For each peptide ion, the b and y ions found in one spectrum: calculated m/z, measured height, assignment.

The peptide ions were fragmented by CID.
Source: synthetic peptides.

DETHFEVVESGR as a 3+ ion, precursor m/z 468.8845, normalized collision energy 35
175.119 2 y1
224.611 7 y4++
232.140 11 y2
245.077 9 b2
274.145 33 y5++
319.172 40 y3
323.680 5 y6++
380.151 11 b6++
388.201 2 y7++
429.685 51 b7++
448.215 100 y4
479.219 33 b8++
530.265 11 y9++
543.741 33 b9++
547.283 40 y5
580.788 51 y10++
587.257 15 b10++
646.352 9 y6
759.294 13 b6
858.363 51 b7
957.431 11 b8

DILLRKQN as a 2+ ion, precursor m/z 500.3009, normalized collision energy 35
229.118 38 b2
261.119 14 y2
306.197 2 b5++
329.703 9 y5++
342.202 21 b3
370.245 3 b6++
386.245 87 y6++
389.214 12 y3
434.274 54 b7++
442.787 100 y7++
455.286 9 b4
545.315 24 y4
611.388 15 b5
658.399 40 y5
739.482 45 b6
771.484 42 y6
867.541 4 b7

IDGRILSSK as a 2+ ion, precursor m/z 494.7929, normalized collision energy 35
147.113 2 y1
234.145 2 y2
321.177 3 y3
380.737 100 y7++
421.740 1 b8++
434.261 2 y4
438.251 6 y8++
442.241 2 b4
547.345 1 y5
555.325 2 b5
668.409 5 b6
755.441 2 b7
760.468 3 y7
842.473 6 b8
875.495 2 y8